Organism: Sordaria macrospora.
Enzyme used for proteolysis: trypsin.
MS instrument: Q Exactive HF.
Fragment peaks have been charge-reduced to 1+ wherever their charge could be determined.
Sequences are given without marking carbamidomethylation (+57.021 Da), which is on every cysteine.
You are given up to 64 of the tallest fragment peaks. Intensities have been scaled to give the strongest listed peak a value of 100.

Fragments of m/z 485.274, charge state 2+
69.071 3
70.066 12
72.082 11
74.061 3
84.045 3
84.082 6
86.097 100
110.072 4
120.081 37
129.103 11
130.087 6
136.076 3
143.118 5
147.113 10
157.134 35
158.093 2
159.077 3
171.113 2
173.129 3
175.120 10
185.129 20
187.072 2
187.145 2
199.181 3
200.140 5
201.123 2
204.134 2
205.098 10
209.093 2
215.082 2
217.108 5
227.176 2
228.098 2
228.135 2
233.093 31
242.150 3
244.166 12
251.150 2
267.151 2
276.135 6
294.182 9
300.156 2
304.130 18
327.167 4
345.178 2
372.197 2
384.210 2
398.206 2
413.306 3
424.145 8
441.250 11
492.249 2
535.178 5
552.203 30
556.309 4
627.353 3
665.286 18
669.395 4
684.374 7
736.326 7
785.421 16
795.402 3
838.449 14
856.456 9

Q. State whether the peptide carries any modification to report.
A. No, nothing to report.

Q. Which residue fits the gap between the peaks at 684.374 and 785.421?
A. The gap comes to 101.047. The residue that fits is threonine (T), residue mass 101.048.

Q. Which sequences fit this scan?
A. IATGSVFFK
Match probability: 99%

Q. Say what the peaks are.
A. {"imm(L/I)": 86.097, "imm(F)": 120.081, "a2": 157.134, "b2": 185.129, "y7": 785.421, "y8-H2O": 838.449, "imm(V)": 72.082, "y3": 441.250, "y1-H2O": 129.103, "y1": 147.113, "y2": 294.182, "y8": 856.456, "y6": 684.374, "imm(K-NH3)": 84.082, "y1-NH3": 130.087, "imm(T)": 74.061, "y5": 627.353, "TG internal": 159.077, "TGSV internal": 345.178, "y7-H2O++": 384.210}

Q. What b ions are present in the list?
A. b2.

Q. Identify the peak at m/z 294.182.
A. The peak at m/z 294.182 belongs to y2, i.e. the last 2 residues (FK), charge 1+.

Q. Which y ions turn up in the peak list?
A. y1, y2, y3, y5, y6, y7 and y8.